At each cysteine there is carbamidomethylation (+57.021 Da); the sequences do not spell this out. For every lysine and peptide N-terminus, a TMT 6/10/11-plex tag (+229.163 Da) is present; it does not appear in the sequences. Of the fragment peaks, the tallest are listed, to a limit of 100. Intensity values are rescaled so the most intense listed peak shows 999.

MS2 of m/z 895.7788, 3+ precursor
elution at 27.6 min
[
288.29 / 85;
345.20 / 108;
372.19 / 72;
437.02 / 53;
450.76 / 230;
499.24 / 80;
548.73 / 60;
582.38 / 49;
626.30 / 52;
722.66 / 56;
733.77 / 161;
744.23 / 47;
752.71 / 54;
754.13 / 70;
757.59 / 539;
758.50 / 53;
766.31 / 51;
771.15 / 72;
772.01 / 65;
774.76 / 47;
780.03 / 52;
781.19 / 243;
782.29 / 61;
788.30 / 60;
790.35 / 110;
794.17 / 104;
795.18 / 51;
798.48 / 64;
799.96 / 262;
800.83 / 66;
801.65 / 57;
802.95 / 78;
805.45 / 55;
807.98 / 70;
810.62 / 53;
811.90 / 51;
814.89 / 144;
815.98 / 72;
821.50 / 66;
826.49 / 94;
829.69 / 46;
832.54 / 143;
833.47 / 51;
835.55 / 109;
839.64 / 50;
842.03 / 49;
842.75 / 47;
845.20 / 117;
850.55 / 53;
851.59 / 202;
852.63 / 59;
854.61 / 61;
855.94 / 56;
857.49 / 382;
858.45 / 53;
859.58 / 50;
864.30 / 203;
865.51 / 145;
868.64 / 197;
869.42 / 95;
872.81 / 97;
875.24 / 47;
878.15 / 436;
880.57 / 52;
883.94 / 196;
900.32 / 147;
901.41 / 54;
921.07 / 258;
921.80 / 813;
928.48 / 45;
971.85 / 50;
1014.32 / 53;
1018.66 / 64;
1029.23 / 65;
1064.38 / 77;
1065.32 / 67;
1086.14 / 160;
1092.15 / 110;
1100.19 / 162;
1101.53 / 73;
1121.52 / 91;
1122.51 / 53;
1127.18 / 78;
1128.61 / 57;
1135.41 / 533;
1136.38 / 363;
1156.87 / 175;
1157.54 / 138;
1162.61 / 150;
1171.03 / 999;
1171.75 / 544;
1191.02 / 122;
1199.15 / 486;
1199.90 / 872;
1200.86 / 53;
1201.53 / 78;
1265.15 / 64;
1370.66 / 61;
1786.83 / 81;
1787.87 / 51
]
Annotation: 288.29 y3 | 345.20 y4 | 845.20 y18++ | 900.32 b5 | 450.76 b5++ | 499.24 b6++ | 864.30 b13++ | 921.80 b14++ | 1029.23 b16++ | 1100.19 b18++ | 733.77 b18+++ | 1135.41 b19++ | 757.59 b19+++ | 1171.03 b20++ | 781.19 b20+++ | 1199.90 b21++ | 832.54 b22+++ | 851.59 b23+++ | 826.49 y10-H2O or b22-H2O+++ | 1191.02 b21-H2O++ or b21-NH3++ | 901.41 b5 isotope
First choice: QRQEEPPPGPQRPDQSAAAAGPGD - confident
PTMs: only the fixed ones; Monoisotopic mass: 2684.3106 Da; Precursor error: +1.5 ppm; Backbone bonds with an ion: 11 of 23; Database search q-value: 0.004; Precursor neutral mass: 2684.315 Da; Peptide ends: one end was not made by the enzyme

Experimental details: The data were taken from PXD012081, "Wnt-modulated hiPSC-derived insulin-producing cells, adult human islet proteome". Sampled organism(s): Homo sapiens. The protein sample was treated with trypsin for digestion. Acquisition: CID on Orbitrap Fusion. Fragments were measured at unit resolution, so match them within 0.5 m/z.